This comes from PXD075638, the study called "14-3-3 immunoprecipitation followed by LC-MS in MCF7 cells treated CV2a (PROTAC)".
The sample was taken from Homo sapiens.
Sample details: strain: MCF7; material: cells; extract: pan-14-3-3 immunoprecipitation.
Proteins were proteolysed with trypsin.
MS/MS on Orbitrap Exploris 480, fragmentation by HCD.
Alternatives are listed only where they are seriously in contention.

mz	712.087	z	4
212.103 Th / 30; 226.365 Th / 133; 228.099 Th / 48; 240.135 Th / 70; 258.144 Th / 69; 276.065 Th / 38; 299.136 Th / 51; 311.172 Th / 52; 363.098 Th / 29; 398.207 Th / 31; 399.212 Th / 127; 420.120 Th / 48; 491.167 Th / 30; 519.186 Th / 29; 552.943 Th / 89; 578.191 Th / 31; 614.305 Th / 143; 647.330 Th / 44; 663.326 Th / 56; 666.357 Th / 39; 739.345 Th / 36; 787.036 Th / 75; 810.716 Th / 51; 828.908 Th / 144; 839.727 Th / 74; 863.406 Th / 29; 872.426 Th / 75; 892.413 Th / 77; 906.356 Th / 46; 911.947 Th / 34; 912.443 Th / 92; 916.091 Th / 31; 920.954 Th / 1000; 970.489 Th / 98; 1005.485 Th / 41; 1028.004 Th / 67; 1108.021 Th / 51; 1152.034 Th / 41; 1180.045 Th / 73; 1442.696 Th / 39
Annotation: 399.212 y3; 1005.485 y9; 828.908 y14^2; 552.943 y14^3; 872.426 y15^2; 920.954 y16^2; 614.305 y16^3; 970.489 y17^2; 647.330 y17^3; 1028.004 y18^2; 1108.021 y19^2; 1180.045 y21^2; 787.036 y21^3; 810.716 y22^3; 839.727 y23^3; 863.406 y24^3; 892.413 y25^3; 916.091 y26^3; 258.144 b3; 906.356 b10; 911.947 y16-H2O^2; 912.443 y16-NH3^2; 240.135 b3-H2O; 311.172 b4-H2O; 398.207 b5-H2O; 276.065 internal C(cam)D; 363.098 internal SC(cam)D; 420.120 internal GSC(cam)D
Matches:
#1 VASASAGSC(cam)DVPSPFNHRPGSHLDSHR - very high, 99%
Modifications: carbamidomethylation on C9 | Chemical formula: C118H181N41O40S | Protein match: Drebrin (DBN1, Q16643) | Taxon: Homo sapiens | Neutral mass: 2844.319 Da | Order taken from the database: G7-S8, P14-R18, P19-D24, S25-R27